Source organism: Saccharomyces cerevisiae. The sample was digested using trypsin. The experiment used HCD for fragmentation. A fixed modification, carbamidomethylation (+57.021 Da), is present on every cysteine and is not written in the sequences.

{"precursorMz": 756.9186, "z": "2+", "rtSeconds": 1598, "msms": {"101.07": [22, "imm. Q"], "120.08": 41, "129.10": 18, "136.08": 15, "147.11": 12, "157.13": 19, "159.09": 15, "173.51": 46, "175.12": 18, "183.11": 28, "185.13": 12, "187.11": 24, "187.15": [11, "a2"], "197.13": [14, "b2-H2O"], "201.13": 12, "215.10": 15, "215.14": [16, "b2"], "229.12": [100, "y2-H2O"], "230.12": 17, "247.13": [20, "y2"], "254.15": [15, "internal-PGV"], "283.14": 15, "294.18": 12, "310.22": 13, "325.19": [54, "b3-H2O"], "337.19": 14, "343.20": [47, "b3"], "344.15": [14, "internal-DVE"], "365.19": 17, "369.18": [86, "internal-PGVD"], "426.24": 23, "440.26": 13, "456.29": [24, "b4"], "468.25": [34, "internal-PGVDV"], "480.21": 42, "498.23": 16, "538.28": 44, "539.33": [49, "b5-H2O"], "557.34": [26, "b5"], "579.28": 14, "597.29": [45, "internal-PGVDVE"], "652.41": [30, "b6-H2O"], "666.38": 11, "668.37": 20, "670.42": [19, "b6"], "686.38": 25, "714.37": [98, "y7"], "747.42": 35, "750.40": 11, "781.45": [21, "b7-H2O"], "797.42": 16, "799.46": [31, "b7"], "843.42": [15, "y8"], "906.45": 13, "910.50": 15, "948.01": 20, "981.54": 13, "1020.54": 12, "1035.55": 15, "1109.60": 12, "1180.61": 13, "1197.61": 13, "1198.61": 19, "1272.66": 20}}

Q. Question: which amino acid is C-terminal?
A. That is valine (V).

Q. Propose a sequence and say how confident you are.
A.
- ITQITIEPGVDVEV - 99%

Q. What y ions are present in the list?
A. y2, y7 and y8.

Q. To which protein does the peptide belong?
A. Small ribosomal subunit protein uS10 (RPS20, P38701), residues 103 to 116.

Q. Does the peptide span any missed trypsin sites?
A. No missed cleavages.